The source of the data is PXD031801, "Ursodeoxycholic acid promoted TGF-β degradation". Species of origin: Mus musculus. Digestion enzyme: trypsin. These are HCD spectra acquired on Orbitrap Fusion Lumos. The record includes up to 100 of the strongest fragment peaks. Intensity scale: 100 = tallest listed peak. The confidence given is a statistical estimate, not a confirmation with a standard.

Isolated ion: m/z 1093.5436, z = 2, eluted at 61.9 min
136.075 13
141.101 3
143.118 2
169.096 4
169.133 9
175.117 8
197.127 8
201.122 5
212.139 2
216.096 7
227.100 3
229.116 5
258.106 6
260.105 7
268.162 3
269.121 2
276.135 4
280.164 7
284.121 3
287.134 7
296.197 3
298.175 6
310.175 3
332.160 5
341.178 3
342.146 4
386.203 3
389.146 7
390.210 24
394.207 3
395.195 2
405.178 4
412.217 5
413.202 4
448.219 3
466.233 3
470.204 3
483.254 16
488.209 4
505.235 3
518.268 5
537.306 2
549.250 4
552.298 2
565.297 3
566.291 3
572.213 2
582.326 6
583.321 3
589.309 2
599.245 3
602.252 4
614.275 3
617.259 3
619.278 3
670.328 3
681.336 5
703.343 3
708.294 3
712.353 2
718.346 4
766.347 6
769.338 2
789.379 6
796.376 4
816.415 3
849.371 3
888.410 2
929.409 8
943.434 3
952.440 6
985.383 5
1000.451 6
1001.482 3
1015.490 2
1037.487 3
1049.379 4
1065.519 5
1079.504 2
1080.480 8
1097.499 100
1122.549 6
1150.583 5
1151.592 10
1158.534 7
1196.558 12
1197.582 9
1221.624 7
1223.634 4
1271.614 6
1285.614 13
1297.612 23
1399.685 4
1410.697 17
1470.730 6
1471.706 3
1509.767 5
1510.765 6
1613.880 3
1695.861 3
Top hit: GHPVTNAVITVPAYFNDSQR
Match confidence: 0.90
Not ruled out: n/a
Chemical formula: C97H148N28O30
Precursor error: -8.7 ppm
Intensity explained: 50%
Backbone bonds with an ion: 12 of 19
Measured neutral mass: 2185.073 Da
Termini: one end was not made by the enzyme
Order not shown by the fragments: G1-A7, S18-Q19
Ion assignments:
  175.117 y(1)
  390.210 y(3)
  505.235 y(4)
  619.278 y(5)
  766.347 y(6)
  929.409 y(7)
  1000.451 y(8)
  1097.499 y(9)
  1196.558 y(10)
  1297.612 y(11)
  1410.697 y(12)
  1509.767 y(13)
  488.209 y(4)-NH3
  602.252 y(5)-NH3
  1080.480 y(9)-NH3
  269.121 int(TNA-H2O)
  280.164 int(PVT-H2O)
  287.134 int(TNA)
  298.175 int(PVT)
  332.160 int(PAY)
  386.203 int(VTNA)
  412.217 int(PVTN)
  483.254 int(PVTNA)
  582.326 int(PVTNAV)
  708.294 int(PAYFND)
  136.075 imm Y
  1510.765 y(13) iso1